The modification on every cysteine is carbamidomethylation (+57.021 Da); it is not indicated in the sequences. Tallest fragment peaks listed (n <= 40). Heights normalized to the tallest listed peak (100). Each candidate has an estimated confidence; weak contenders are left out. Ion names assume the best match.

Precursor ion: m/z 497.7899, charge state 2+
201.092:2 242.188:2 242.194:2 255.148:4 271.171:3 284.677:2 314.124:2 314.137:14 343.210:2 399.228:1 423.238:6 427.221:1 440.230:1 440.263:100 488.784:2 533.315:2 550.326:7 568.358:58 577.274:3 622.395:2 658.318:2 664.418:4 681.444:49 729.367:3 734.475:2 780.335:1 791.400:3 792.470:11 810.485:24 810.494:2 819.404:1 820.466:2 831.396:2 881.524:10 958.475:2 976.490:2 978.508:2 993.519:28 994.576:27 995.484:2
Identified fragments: 242.188 [internal IK]; 255.148 [y2-NH3]; 314.137 [b3]; 343.210 [y3]; 399.228 [a4]; 423.238 [y4-NH3]; 427.221 [b4]; 440.263 [y4]; 488.784 [parent-H2O++]; 568.358 [y5]; 664.418 [y6-NH3]; 681.444 [y6]; 792.470 [y7-H2O]; 810.485 [y7]; 820.466 [b8]; 881.524 [y8]; 994.576 [parent]
Best candidate: [Acetyl]-AAEIKPAPR (0.99)
Modifications: acetylation on the N-terminus
Bond coverage: 7 of 8
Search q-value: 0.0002
Order not shown by the fragments: A7-P8

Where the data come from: Digested with trypsin. Measured on timsTOF Pro.